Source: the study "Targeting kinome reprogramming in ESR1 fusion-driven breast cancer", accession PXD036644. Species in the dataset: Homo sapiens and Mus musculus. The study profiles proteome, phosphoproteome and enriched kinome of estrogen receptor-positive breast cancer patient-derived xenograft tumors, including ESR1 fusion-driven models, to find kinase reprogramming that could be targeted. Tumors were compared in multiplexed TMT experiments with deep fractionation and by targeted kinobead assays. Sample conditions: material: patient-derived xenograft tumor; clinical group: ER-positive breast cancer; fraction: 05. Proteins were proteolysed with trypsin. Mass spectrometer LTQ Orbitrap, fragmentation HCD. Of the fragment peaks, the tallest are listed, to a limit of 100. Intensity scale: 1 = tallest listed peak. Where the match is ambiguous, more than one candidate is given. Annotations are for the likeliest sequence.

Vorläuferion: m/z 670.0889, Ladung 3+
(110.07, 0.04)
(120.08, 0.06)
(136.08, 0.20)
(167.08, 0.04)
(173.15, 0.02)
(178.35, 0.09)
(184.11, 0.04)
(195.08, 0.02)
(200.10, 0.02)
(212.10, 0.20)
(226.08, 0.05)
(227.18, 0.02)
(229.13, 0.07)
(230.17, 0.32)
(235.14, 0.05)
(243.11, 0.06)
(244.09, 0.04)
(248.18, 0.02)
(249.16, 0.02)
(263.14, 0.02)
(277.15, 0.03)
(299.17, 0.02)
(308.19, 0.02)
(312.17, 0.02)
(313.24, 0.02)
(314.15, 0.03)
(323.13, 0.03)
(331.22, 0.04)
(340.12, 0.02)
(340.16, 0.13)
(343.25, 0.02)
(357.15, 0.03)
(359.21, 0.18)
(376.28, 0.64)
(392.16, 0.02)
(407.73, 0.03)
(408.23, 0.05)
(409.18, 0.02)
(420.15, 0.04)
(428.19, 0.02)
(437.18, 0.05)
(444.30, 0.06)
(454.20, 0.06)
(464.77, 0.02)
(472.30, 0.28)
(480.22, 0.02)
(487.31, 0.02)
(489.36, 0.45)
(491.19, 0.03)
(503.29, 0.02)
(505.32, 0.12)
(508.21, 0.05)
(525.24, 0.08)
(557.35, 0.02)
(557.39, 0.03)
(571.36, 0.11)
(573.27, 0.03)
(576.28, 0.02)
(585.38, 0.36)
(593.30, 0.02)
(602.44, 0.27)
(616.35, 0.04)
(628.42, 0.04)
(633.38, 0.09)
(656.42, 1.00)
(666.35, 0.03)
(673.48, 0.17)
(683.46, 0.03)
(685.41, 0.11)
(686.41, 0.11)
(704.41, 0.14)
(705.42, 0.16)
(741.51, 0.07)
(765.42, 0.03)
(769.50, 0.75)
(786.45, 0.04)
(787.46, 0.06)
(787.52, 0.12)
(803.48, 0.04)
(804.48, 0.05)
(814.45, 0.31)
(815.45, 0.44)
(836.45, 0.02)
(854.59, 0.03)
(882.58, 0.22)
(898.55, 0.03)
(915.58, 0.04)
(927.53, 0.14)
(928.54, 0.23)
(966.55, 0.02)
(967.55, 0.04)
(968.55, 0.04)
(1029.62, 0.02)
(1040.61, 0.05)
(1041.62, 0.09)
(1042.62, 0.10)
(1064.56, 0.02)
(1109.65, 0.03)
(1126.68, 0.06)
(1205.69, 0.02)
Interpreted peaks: {"b4": 656.42, "b5": 769.50, "y1": 376.28, "y2": 489.36, "b3": 585.38, "tag ion": 230.17, "b2": 472.30, "y3": 602.44, "b6": 882.58, "PN internal": 212.10, "b1": 359.21, "y4": 673.48, "PNQ internal": 340.16, "y5": 787.52, "PNQNA internal": 525.24, "a5": 741.51, "PNQN internal": 454.20, "a2": 444.30, "y8": 1126.68, "NQ internal": 243.11, "a4": 628.42, "a1": 331.22, "PN-CO internal": 184.11, "y6": 915.58, "y6-NH3": 898.55, "y8-NH3": 1109.65, "a3": 557.39, "QNA internal": 314.15, "NQN internal": 357.15, "a6": 854.59, "y7": 1029.62, "NAL internal": 299.17, "NQNA internal": 428.19, "IL internal": 227.18}
Putative peptide: [+229.1629]-EILALIPNQNALLK[+229.1629], 0.99
Modifications: a TMT 6/10/11-plex tag on the N-terminus and a TMT 6/10/11-plex tag on K14
Elemental formula: C87[13C]8H164N20[15N]2O24
Theoretical neutral mass: 2007.2498 Da
Backbone bonds with an ion: 13 of 13
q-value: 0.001
Neutral mass: 2007.245 Da
Likely also present: [+229.1629]-ELVNEIIYVAQEK[+229.1629], 3+, precursor 669.39. Ions: y2 505.32, b3 571.36, y3 633.38, b4 685.41, y4 704.41, y5 803.48, b5 814.45, b6 927.53, y6 966.55